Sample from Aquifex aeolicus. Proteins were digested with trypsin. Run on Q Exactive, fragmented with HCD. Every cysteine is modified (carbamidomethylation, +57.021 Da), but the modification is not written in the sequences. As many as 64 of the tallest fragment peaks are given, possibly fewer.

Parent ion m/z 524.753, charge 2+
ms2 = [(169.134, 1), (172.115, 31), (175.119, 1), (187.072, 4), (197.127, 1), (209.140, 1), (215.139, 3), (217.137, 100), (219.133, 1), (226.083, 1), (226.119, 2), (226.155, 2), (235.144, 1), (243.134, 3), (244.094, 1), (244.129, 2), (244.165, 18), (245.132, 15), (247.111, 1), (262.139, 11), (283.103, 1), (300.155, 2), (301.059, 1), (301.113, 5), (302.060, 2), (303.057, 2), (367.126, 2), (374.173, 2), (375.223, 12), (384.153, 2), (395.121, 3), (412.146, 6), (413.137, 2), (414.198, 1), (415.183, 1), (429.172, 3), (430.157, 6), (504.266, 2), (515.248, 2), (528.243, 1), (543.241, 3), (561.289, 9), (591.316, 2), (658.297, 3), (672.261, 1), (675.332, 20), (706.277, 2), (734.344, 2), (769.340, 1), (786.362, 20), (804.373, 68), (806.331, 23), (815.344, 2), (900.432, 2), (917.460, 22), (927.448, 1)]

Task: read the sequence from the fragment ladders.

With m/z 524.753 and charge 2+, the precursor has a neutral mass of 1047.491 Da.

In the y series, reading runs from the C-terminus and begins at water plus a proton (19.018):
y2 262.139: +243.121 = a gap that may be D + K, or R + S (this step gives no order)
y3 375.223: +113.084 = L/I
y4 504.266: +129.043 = E
y5 561.289: +57.023 = G
y6 675.332: +114.043 = N
y7 804.373: +129.041 = E
y8 917.460: +113.087 = L/I
Final y -> MH+: 131.04 = M

The b ions, taken from the N-terminus, build up from a proton (1.007):
b2 245.132: +244.125 = a gap that may be F + P, or L/I + M (this step gives no order)
b3 374.173: +129.041 = E

So far the sequence reads MLENGEL<gap 243.121>, with masses in place of the unread parts. L stands for leucine or isoleucine, which have the same mass.

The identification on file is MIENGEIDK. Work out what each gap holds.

243.121: DK, 243.122 by calculation
The peptide's calculated mass is 1047.491 Da.

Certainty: high
Fragment ions: int. GE = 187.072 | int. IE-CO = 215.139 | a2 = 217.137 | int. EN-H2O = 226.083 | int. IE = 243.134 | int. EN = 244.094 | y2-H2O = 244.129 | b2 = 245.132 | y2 = 262.139 | int. ENG-H2O = 283.103 | int. GEI = 300.155 | int. ENG = 301.113 | b3 = 374.173 | y3 = 375.223 | int. IENG = 414.198 | int. GEID = 415.183 | int. ENGE = 430.157 | y4 = 504.266 | y5 = 561.289 | y6 = 675.332 | y7-H2O = 786.362 | y7 = 804.373 | y8-NH3 = 900.432 | y8 = 917.460